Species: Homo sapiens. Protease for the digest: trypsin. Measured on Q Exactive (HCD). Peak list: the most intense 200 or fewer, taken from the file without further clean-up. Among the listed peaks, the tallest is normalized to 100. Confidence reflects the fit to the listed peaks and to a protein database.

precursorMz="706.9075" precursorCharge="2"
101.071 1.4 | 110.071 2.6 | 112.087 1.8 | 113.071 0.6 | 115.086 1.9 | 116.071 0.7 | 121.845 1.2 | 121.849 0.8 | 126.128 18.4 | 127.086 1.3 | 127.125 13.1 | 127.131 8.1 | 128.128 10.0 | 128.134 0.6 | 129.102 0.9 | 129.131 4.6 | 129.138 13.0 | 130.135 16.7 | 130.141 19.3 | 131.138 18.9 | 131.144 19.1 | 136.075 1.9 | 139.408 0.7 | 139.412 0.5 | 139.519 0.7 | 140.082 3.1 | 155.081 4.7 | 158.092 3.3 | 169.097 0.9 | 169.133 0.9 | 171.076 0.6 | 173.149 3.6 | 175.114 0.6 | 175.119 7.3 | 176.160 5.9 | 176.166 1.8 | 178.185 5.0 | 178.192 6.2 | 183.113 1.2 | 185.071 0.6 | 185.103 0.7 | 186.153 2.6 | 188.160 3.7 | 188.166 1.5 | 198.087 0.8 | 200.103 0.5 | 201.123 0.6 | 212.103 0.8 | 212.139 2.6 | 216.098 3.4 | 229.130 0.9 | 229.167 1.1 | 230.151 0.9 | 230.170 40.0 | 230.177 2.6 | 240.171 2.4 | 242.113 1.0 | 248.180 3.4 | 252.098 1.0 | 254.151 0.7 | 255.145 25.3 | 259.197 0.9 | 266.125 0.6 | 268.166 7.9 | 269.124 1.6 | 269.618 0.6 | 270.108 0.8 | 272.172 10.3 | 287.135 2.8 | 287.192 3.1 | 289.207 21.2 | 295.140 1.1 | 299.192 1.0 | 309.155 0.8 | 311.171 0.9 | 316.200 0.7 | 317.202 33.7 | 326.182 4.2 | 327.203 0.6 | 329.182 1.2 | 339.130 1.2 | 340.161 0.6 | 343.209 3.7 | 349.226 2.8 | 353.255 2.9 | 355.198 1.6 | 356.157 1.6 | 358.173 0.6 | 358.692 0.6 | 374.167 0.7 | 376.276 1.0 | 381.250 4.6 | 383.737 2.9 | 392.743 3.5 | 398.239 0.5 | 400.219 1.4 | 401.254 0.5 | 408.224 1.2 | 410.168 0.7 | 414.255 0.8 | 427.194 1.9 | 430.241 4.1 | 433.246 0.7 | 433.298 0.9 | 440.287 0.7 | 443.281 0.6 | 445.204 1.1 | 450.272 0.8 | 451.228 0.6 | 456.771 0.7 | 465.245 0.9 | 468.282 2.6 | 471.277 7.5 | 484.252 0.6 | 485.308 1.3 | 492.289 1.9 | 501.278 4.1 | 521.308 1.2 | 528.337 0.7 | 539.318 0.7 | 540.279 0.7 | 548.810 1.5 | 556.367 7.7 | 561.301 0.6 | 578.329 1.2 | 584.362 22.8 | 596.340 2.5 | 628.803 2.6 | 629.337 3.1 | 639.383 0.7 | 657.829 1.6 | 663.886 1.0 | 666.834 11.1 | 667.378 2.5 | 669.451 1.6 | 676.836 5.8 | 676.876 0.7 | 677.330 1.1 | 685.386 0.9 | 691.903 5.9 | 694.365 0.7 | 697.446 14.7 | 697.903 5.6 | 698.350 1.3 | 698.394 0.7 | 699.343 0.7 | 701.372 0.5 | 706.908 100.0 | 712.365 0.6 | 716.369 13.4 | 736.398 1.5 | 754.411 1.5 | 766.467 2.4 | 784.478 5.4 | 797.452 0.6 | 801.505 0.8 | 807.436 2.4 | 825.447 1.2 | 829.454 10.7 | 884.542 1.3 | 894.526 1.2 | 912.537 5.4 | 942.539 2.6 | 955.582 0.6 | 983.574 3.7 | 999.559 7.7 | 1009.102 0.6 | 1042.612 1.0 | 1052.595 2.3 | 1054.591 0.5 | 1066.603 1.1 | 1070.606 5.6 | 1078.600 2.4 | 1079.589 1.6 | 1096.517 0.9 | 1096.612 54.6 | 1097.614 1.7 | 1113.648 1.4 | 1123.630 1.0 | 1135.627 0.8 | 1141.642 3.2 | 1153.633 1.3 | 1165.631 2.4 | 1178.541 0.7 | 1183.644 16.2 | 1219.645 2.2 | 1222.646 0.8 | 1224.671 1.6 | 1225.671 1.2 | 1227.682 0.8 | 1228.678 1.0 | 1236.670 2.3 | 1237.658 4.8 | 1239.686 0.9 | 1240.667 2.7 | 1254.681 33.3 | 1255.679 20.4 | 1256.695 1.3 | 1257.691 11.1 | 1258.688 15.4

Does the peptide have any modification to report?
Yes, the peptide carries a TMT 6/10/11-plex tag on the N-terminus.

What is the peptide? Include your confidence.
(tmt)-SPGIISQASAPR
Confidence: almost certain, 99%

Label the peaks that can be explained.
Imm-Q 101.071, Imm-R-NH3 112.087, reporter 126.128, int. PG-CO 127.086, reporter 127.125, reporter 127.131, reporter 128.128, reporter 128.134, reporter 129.131, reporter 129.138, reporter 130.135, reporter 130.141, reporter 131.138, reporter 131.144, int. PG 155.081, y1-NH3 158.092, int. AP 169.097, y1 175.119, int. IS-H2O 183.113, int. SQ-H2O 198.087, int. QA 200.103, int. IS 201.123, int. SQ 216.098, whole tag 230.170, y2-NH3 255.145, int. PGI 268.166, int. SQA-H2O 269.124, y2 272.172, int. SQA 287.135, a1 289.207, int. ISQ-H2O 311.171, b1 317.202, y3-NH3 326.182, int. ISQ 329.182, y3 343.209, int. QASA 358.173, y7++ 358.692, int. SQAS 374.167, int. PGII 381.250, int. ISQA 400.219, b2 414.255, y4 430.241, a3 443.281, int. PGIIS 468.282, b3 471.277, y5-NH3 484.252, y5 501.278, y11++ 548.810, a4 556.367, b4 584.362, int. PGIISQ 596.340, y6 629.337, a5 669.451, b5 697.446, parent-H2O++ 697.903, parent-NH3++ 698.394, y7-NH3 699.343, parent++ 706.908, y7 716.369, b6-H2O 766.467, b6 784.478, y8 829.454, a7 884.542, b7-H2O 894.526, b7 912.537, y9 942.539, a8 955.582, b8 983.574, y10 999.559, a9 1042.612, b9-H2O 1052.595, b9 1070.606, y11-H2O 1078.600, y11-NH3 1079.589, y11 1096.612, y11 M+1 1097.614, a10 1113.648, b10-H2O 1123.630, b10 1141.642

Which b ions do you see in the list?
b1, b2, b3, b4, b5, b6, b7, b8, b9 and b10.

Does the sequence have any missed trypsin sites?
None present.

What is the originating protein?
Dematin (DMTN, Q08495), residues 105 to 116.